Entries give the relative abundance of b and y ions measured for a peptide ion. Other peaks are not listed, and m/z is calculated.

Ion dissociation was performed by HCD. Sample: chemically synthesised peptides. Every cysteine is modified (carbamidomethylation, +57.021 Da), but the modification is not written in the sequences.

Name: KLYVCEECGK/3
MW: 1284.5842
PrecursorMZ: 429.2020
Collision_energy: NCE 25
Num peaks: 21
147.1128 9 y1
182.5861 1 y3^2
204.1343 20 y2
242.1863 9 b2
247.1074 1 y4^2
252.6627 1 b4^2
332.6780 3 b5^2
364.1649 43 y3
391.6440 34 y6^2
397.1993 1 b6^2
405.2496 54 b3
441.1782 3 y7^2
493.2075 65 y4
504.3181 98 b4
522.7099 1 y8^2
622.2501 100 y5
664.3487 18 b5
782.2808 34 y6
793.3913 7 b6
881.3492 1 y7
922.4339 1 b7

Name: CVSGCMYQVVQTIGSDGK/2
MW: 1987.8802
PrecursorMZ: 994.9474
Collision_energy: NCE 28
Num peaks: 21
147.1128 7 y1
204.1343 18 y2
260.1064 41 b2
319.1612 11 y3
347.1384 33 b3
404.1598 7 b4
406.1932 6 y4
463.2147 100 y5
564.1905 8 b5
576.2988 26 y6
677.3464 60 y7
805.4050 57 y8
858.2943 9 b7
865.3978 8 y16^2
904.4734 77 y9
1003.5419 57 y10
1085.4213 26 b9
1131.6005 39 y11
1184.4897 19 b10
1294.6637 39 y12
1425.7042 11 y13

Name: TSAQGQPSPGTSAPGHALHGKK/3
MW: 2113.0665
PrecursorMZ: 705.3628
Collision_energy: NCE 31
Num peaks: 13
147.1128 7 y1
189.0870 20 b2
260.1241 9 b3
332.2292 11 y3
388.1827 10 b4
472.7749 10 y9^2
573.2627 7 b6
679.3704 80 y14^2
722.8864 8 y15^2
771.4128 100 y16^2
863.9528 11 y18^2
944.5425 49 y9
1357.7335 11 y14

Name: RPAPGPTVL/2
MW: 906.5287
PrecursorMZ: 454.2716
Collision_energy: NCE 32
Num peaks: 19
132.1019 32 y1
211.6292 1 b4^2
231.1703 21 y2
240.1399 2 b5^2
254.1611 32 b2
288.6663 3 b6^2
325.1983 23 b3
332.2180 1 y3
339.1901 11 b7^2
388.7243 1 b8^2
422.2510 2 b4
429.2708 2 y4
479.2725 71 b5
486.2922 1 y5
576.3253 1 b6
583.3450 3 y6
654.3821 1 y7
677.3729 100 b7
776.4413 32 b8

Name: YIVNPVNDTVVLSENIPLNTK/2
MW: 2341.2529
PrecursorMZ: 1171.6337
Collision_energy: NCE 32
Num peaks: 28
147.1128 1 y1
248.1605 4 y2
277.1547 33 b2
362.2034 10 y3
376.2231 8 b3
475.2875 3 y4
490.2660 7 b4
572.3402 100 y5
587.3188 3 b5
685.4243 6 y6
686.3872 3 b6
799.4672 6 y7
915.4570 1 b8
927.0044 2 y17^2
928.5098 6 y8
984.0258 1 y18^2
1015.5419 18 y9
1115.5731 2 b10
1128.6259 18 y10
1214.6416 1 b11
1227.6943 17 y11
1326.7627 6 y12
1427.8104 5 y13
1542.8374 4 y14
1656.8802 7 y15
1755.9487 2 y16
1853.0015 7 y17
1967.0444 1 y18

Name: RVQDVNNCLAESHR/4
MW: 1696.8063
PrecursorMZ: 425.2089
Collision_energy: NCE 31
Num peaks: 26
156.5926 1 y2^2
175.1190 13 y1
192.6213 3 b3^2
200.1086 2 y3^2
250.1348 3 b4^2
256.1768 19 b2
264.6299 1 y4^2
299.6690 1 b5^2
300.1484 8 y5^2
312.1779 6 y2
356.6905 5 y6^2
384.2354 18 b3
399.2099 23 y3
413.7119 1 b7^2
436.7058 6 y7^2
493.7273 4 y8^2
499.2623 100 b4
528.2525 26 y4
550.7487 8 y9^2
598.3307 12 b5
599.2896 48 y5
600.2830 13 y10^2
712.3737 23 y6
826.4166 2 b7
872.4043 8 y7
986.4473 1 y8

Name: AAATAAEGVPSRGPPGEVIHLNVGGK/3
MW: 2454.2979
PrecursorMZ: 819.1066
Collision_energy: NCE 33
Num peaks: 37
143.0815 48 b2
147.1128 6 y1
204.1343 5 y2
214.1186 37 b3
261.1557 18 y3
315.1663 41 b4
360.2242 17 y4
362.7086 3 y7^2
386.2034 26 b5
457.2405 14 b6
468.7849 1 y9^2
474.2671 46 y5
570.2938 2 b13^2
586.2831 3 b7
587.3511 32 y6
610.3433 1 y12^2
643.3046 6 b8
724.4100 27 y7
742.3730 11 b9
765.4310 2 y15^2
808.9470 4 y16^2
837.4941 10 y8
857.4734 100 y17^2
907.0076 14 y18^2
935.5183 69 y19^2
991.5264 16 b21^2
1000.0396 47 y20^2
1035.5582 57 y21^2
1071.0768 32 y22^2
1121.6006 13 y23^2
1139.5803 2 b13
1157.1191 7 y24^2
1219.6793 4 y12
1316.7321 3 y13
1373.7535 6 y14
1519.7500 2 b17
1713.9395 3 y17

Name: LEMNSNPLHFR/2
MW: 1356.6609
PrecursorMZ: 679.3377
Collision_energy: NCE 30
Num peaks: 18
175.1190 21 y1
243.1339 67 b2
322.1874 30 y2
335.1952 2 y5^2
374.1744 7 b3
459.2463 27 y3
492.7541 13 y8^2
558.2744 49 y9^2
572.3303 3 y4
622.7957 22 y10^2
669.3831 100 y5
783.4260 30 y6
870.4581 44 y7
899.4291 3 b8
984.5010 48 y8
1036.4880 7 b9
1115.5415 56 y9
1244.5841 8 y10

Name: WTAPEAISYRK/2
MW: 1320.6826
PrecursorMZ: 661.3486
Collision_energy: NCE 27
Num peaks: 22
147.1128 2 y1
288.1343 23 b2
303.2139 2 y2
359.1714 7 b3
369.2189 1 y6^2
433.7402 1 y7^2
456.2242 1 b4
466.2773 3 y3
482.2665 72 y8^2
517.7851 82 y9^2
553.3093 18 y4
568.3090 12 y10^2
585.2667 2 b5
656.3038 2 b6
666.3933 13 y5
737.4304 15 y6
769.3879 1 b7
866.4730 8 y7
963.5258 100 y8
1034.5629 42 y9
1135.6106 12 y10
1175.5844 1 b10

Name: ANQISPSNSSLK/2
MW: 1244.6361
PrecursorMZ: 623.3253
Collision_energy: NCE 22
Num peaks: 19
147.1128 3 y1
186.0873 8 b2
260.1969 1 y2
314.1459 53 b3
347.2289 1 y3
366.6980 3 y7^2
427.2299 39 b4
434.2609 2 y4
514.2620 17 b5
530.7853 28 y10^2
548.3038 1 y5
587.8068 6 y11^2
611.3148 2 b6
635.3359 2 y6
732.3887 48 y7
819.4207 100 y8
932.5048 33 y9
1060.5634 4 y10
1099.5378 1 b11

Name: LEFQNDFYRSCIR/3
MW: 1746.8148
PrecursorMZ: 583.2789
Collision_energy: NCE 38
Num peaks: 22
175.1190 30 y1
243.1339 32 b2
288.2030 4 y2
346.1870 2 y5^2
427.7187 6 y6^2
448.2337 5 y3
501.2529 73 y7^2
535.2657 19 y4
558.7664 10 y8^2
607.2855 8 b9^2
615.7878 36 y9^2
650.8015 1 b10^2
679.8171 32 y10^2
691.3668 1 y5
753.3513 100 y11^2
817.8726 35 y12^2
854.4301 1 y6
894.3992 1 b7
1001.4985 1 y7
1057.4625 1 b8
1116.5255 1 y8
1213.5636 13 b9

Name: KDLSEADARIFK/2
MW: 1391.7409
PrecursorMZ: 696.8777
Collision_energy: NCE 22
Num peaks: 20
147.1128 9 y1
244.1292 11 b2
294.1812 5 y2
357.2133 7 b3
444.2453 4 b4
573.2878 6 b5
575.3168 18 y10^2
623.8250 28 b11^2
632.8303 100 y11^2
634.4035 33 y5
644.3250 4 b6
749.4304 7 y6
759.3519 32 b7
820.4676 8 y7
830.3890 3 b8
949.5101 5 y8
1036.5422 8 y9
1099.5742 6 b10
1149.6262 12 y10
1264.6532 12 y11

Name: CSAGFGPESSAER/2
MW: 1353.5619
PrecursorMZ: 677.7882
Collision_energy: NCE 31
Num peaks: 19
175.1190 14 y1
248.0699 23 b2
304.1616 3 y2
319.1071 22 b3
375.1987 4 y3
376.1285 18 b4
388.1827 7 y7^2
416.6934 6 y8^2
462.2307 8 y4
490.2276 4 y9^2
523.1970 6 b5
549.2627 14 y5
554.2569 3 y11^2
775.3581 43 y7
832.3795 100 y8
979.4479 25 y9
1036.4694 45 y10
1107.5065 27 y11
1194.5386 4 y12